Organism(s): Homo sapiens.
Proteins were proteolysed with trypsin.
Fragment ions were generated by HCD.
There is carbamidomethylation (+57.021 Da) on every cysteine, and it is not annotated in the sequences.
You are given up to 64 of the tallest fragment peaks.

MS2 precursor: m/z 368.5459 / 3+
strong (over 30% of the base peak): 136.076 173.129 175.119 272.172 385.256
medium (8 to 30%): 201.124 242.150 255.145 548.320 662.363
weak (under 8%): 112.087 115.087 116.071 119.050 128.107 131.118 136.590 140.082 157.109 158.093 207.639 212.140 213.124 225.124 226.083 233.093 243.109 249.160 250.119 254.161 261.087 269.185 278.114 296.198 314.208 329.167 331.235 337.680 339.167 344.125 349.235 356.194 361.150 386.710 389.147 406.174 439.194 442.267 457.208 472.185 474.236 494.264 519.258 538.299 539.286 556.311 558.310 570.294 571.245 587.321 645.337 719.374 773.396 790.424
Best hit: TVLQNYLPR
Estimated confidence: 0.99
Formula: C50H82N14O14
Share of listed intensity explained: 83%
Cleavages seen: 7 of 8
Source protein: 2-hydroxyacyl-CoA lyase 1 (HACL1, Q9UJ83)
Taxon: Homo sapiens
Observed mass: 1102.616 Da
Matched peaks:
immonium R-NH3: 112.09
immonium Y: 136.08
y2 2+: 136.59
y1-H2O: 157.11
y1-NH3: 158.09
a2: 173.13
y1: 175.12
b2: 201.12
int. LQ: 242.15
int. QN: 243.11
int. NY-CO: 250.12
y2-H2O: 254.16
y2-NH3: 255.15
y2: 272.17
int. NY: 278.11
b3-H2O: 296.20
b3: 314.21
int. LQN: 356.19
y3: 385.26
int. QNY: 406.17
b4: 442.27
int. LQNY: 519.26
b5-H2O: 538.30
b5-NH3: 539.29
y4: 548.32
b5: 556.31
y5-NH3: 645.34
y5: 662.36
b6: 719.37
y6-NH3: 773.40
y6: 790.42